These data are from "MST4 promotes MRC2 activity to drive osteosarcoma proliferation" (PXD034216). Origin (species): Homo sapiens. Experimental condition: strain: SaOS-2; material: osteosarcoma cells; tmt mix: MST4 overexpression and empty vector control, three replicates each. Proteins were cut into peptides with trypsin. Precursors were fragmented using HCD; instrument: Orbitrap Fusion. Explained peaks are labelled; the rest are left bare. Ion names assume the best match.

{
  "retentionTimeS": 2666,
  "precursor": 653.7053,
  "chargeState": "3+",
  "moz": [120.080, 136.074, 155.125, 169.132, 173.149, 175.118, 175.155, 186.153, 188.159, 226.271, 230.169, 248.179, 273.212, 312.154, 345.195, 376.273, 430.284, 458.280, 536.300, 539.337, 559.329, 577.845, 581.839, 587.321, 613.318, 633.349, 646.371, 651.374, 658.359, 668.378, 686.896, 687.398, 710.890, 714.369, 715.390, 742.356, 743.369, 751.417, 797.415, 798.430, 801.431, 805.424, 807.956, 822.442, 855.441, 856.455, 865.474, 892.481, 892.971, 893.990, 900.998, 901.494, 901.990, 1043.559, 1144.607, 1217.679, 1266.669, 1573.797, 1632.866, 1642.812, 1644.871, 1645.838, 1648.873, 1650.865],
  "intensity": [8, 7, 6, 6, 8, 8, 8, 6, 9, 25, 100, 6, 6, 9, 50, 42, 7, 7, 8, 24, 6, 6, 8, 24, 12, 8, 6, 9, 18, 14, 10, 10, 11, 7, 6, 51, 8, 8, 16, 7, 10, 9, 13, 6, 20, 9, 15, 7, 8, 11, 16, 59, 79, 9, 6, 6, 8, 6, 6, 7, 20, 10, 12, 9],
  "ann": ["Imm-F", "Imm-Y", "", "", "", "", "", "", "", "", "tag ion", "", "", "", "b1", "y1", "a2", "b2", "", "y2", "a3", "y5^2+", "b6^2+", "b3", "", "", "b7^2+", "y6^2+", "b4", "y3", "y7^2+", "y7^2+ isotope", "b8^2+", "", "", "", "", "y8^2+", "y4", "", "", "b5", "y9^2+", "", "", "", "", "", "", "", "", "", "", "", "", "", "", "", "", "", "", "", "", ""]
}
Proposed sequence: (tmt)-DIEAFK(tmt)EEYK(tmt) 99%
PTMs: a TMT 6/10/11-plex tag on the N-terminus, a TMT 6/10/11-plex tag on K6 and a TMT 6/10/11-plex tag on K10; Formula: C82[13C]12H146N15[15N]3O26; Precursor error: -1.5 ppm; Intensity explained: 43%; Bonds covered: 9 of 9; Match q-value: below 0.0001; Protein match: Intermembrane lipid transfer protein VPS13A (VPS13A, Q96RL7); Residues: 2744-2753; Neutral mass: 1958.094 Da; Order taken from the database: none